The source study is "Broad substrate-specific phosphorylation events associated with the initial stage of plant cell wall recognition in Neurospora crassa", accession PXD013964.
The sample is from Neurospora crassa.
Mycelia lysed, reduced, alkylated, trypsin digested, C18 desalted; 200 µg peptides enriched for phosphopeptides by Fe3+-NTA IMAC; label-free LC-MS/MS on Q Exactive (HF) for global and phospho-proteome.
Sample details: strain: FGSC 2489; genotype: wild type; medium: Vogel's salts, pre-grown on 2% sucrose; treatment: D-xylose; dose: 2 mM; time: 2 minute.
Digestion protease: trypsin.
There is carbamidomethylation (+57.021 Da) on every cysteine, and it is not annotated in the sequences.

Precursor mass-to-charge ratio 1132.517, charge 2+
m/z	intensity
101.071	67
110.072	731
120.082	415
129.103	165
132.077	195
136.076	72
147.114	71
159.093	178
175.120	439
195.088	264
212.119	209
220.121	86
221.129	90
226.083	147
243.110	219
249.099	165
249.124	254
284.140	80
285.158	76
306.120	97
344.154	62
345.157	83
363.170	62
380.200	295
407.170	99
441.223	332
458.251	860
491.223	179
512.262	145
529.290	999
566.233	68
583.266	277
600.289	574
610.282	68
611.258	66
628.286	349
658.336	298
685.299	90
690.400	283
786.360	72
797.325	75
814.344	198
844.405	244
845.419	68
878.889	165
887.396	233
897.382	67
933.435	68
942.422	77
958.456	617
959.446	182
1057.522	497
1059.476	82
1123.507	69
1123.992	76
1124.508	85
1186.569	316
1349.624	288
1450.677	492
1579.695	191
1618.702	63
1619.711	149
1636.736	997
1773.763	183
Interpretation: FTNQHGETYEVNWEAPWR
Certainty: confident
Chemical formula: C103H138N28O31 | Theoretical neutral mass: 2263.0083 Da | Explained intensity: 81% | Backbone bonds with an ion: 15 of 17 | Protein: lysine--tRNA ligase (NCU04020, Q1K609) | Residues: 391-408 | Observed mass: 2263.019 Da
Assigned peaks:
* 101.071 = imm. Q
* 110.072 = imm. H
* 120.082 = imm. F
* 136.076 = imm. Y
* 159.093 = imm. W
* 175.120 = y1+
* 195.088 = internal-HG
* 221.129 = a2+
* 243.110 = internal-NQ
* 249.124 = b2+
* 284.140 = internal-PW
* 344.154 = internal-TNQ
* 345.157 = b3-H2O+
* 363.170 = b3+
* 441.223 = y3-NH3+
* 458.251 = y3+
* 491.223 = b4+
* 512.262 = y4-NH3+
* 529.290 = y4+
* 600.289 = a5+
* 610.282 = b5-H2O+
* 611.258 = b5-NH3+
* 628.286 = b5+
* 658.336 = y5+
* 685.299 = b6+
* 797.325 = b7-NH3+
* 814.344 = b7+
* 844.405 = y6+
* 878.889 = y14-NH3++
* 887.396 = y14++
* 897.382 = b8-H2O+
* 942.422 = y15-H2O++
* 958.456 = y7+
* 1057.522 = y8+
* 1123.507 = precursor-H2O++
* 1123.992 = precursor-NH3++
* 1186.569 = y9+
* 1349.624 = y10+
* 1450.677 = y11+
* 1579.695 = y12+
* 1618.702 = y13-H2O+
* 1619.711 = y13-NH3+
* 1636.736 = y13+
* 1773.763 = y14+